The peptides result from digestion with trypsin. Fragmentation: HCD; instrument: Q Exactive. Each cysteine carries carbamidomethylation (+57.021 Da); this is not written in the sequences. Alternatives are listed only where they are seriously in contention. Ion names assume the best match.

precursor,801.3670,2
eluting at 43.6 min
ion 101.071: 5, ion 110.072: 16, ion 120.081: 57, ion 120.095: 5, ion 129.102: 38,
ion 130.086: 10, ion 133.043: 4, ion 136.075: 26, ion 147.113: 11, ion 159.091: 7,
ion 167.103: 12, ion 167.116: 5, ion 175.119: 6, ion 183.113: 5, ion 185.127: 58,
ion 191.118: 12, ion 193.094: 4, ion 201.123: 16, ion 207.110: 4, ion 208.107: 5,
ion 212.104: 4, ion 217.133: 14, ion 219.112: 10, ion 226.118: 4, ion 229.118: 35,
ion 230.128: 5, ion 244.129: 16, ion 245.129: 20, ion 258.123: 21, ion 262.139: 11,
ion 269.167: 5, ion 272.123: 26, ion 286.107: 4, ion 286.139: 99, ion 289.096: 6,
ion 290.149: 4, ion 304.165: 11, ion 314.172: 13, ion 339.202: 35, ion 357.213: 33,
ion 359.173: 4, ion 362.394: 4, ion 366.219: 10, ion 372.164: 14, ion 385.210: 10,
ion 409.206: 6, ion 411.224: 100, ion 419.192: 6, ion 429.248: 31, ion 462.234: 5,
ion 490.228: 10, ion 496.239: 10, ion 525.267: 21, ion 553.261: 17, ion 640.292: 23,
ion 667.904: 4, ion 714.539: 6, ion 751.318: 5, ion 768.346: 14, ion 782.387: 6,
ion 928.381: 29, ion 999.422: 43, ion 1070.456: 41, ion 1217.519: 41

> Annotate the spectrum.
101.071  immonium Q
120.081  immonium F
129.102  y1-H2O
130.086  y1-NH3
133.043  immonium C(cam)
147.113  y1
191.118  internal FA-CO
201.123  a2
219.112  internal FA
229.118  b2
244.129  y2-H2O
262.139  y2
272.123  internal DGV
286.139  b3
289.096  internal CQ
290.149  internal FAA
304.165  internal GVF
357.213  a4
385.210  b4
409.206  y3
419.192  internal DGVF
496.239  y4
553.261  y5
640.292  y6
751.318  y7-NH3
768.346  y7
928.381  y8
999.422  y9
1070.456  y10
1217.519  y11

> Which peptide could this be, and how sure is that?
{"IDGVFAACQSGSFDK": "99%"}

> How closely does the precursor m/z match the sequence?
The expected m/z is 801.3669, making the error +0.2 ppm.